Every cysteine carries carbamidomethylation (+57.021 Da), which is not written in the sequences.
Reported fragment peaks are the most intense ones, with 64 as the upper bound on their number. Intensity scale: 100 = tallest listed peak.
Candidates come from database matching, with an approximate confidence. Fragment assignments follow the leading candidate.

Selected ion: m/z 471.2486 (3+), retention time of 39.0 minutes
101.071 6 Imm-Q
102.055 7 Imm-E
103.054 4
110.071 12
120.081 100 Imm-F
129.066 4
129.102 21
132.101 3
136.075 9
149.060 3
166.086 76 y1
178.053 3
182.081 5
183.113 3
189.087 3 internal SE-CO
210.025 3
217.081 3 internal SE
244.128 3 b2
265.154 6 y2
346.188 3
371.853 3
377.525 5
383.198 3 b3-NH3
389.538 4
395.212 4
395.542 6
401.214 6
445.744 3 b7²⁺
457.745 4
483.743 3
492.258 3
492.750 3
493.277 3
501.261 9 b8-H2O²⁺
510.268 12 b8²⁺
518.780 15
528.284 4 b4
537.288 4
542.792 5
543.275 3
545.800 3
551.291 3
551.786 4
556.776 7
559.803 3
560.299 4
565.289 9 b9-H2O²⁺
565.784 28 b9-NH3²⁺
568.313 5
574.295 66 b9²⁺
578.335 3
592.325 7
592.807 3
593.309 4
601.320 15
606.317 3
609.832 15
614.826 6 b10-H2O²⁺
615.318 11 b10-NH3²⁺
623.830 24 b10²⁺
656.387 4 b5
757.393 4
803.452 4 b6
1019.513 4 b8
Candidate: KDRQKFSEQVF
Confidence in the match: very high
Theoretical neutral mass: 1410.7256 Da
Matched intensity: 63%
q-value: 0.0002
From protein: Flotillin-1 (FLOT1, O75955)
Residues: 122-132
Protein's organism: Homo sapiens
Neutral mass: 1410.724 Da
Residues the ladder does not order: K1-D2, R3-Q4

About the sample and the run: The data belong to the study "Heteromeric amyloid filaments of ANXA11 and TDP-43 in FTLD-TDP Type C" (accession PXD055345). The origin of the sample is Homo sapiens. Peptides were generated by digestion with chymotrypsin. Peptides were fragmented with HCD and the spectra were recorded on Q Exactive Plus.